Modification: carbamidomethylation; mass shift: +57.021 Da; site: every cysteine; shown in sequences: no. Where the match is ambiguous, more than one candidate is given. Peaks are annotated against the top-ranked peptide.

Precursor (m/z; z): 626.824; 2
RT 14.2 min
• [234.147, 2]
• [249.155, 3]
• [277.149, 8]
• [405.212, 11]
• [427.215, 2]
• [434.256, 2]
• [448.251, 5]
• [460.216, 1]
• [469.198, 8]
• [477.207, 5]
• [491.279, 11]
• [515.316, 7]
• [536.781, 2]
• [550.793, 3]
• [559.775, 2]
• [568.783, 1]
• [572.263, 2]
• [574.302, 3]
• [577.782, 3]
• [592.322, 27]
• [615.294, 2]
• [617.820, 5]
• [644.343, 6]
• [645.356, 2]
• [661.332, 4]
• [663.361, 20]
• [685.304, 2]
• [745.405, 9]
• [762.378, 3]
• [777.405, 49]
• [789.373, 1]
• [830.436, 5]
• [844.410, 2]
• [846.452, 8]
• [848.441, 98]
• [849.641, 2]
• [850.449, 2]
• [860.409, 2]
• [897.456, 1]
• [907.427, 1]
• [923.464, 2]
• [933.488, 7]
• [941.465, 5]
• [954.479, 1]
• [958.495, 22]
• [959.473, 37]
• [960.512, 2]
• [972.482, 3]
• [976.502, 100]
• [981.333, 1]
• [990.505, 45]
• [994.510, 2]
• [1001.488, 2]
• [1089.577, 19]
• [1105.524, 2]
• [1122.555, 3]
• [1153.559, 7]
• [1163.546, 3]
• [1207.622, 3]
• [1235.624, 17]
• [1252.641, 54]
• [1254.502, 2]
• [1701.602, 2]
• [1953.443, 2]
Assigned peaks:
* 234.147 = y2 +SK
* 434.256 = y4 +SL
* 491.279 = y5 +G
* 592.322 = y6 +T
* 663.361 = y7 +A
* 777.405 = y8 +N
* 848.441 = y9 +A
* 976.502 = y10 +Q
* 1089.577 = y11 +L
* 277.149 = b2 +YL
* 405.212 = b3 +Q
* 661.332 = b6 +ANA
* 762.378 = b7 +T
* 645.356 = y7-H2O
* 830.436 = y9-H2O
* 958.495 = y10-H2O
* 959.473 = y10-NH3
* 536.781 = y11-NH3(2+)
* 1001.488 = b10-H2O
* 249.155 = a2
* 617.820 = precursor-H2O(2+)
* 1252.641 = precursor
Match: YLQANATGSLSK
Conf.: very high, 99%
Modifications: none | Molecular formula: C54H89N15O19 | Calculated monoisotopic mass: 1251.6459 Da | Intensity explained: 72% | Backbone bonds with an ion: 9 of 11 | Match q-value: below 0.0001 | Protein match: V-type proton ATPase subunit (PDIGIT_LOCUS15627, A0A9W4UUH1) | Location: 80-91
Looks chimeric with: VYGSTTEPSALK, charge 2, m/z 626.82; its peaks: y5 515.316, y7 745.405, y8 846.452, y9 933.488, y10 990.505, y11 1153.559

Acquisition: The biological material was derived from Periconia digitata. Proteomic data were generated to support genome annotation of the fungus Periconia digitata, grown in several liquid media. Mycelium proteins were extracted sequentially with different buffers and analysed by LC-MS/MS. The sample: strain: Y3 (CNCM I-4278); material: mycelium. enzyme=trypsin. These spectra were measured on timsTOF Pro.